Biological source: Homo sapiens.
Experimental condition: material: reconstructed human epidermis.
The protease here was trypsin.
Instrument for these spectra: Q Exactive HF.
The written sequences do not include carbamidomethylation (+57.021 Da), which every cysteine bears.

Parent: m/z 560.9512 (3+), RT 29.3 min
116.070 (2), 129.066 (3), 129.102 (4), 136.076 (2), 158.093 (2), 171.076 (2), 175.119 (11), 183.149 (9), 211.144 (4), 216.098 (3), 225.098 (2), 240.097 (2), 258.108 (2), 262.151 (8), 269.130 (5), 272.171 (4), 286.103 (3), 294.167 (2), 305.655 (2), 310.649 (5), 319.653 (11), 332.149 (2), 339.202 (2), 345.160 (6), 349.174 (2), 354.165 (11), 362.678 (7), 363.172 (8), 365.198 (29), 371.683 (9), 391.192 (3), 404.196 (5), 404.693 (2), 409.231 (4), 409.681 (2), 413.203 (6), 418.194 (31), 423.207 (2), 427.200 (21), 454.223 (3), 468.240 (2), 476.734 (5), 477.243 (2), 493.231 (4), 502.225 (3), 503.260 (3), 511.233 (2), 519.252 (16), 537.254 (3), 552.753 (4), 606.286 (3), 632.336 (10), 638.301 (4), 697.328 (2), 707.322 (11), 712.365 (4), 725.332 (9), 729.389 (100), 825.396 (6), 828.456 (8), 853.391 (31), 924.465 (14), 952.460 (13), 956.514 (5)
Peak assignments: 158.093 y1-NH3, 175.119 y1, 183.149 internal PL-CO, 211.144 internal PL, 216.098 internal NT, 240.097 internal QE-H2O, 258.108 internal QE, 262.151 y2, 269.130 b4++, 294.167 b2, 310.649 b5-H2O++, 319.653 b5++, 339.202 internal PLQ, 354.165 b6-H2O++, 363.172 b6++, 365.198 y6++, 391.192 y3, 418.194 b7-H2O++, 423.207 b3, 427.200 b7++, 476.734 b8++, 502.225 y4-NH3, 519.252 y4, 537.254 b4, 632.336 y5, 638.301 b5, 707.322 b6-H2O, 712.365 y6-NH3, 725.332 b6, 729.389 y6, 825.396 a7, 828.456 y7, 853.391 b7, 924.465 a8, 952.460 b8, 956.514 y8
First choice: RHENTSQVPLQESR (prob. 0.99)
PTMs: none; Calculated monoisotopic mass: 1679.8339 Da; Matched intensity: 81%; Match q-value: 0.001; Taxon: Homo sapiens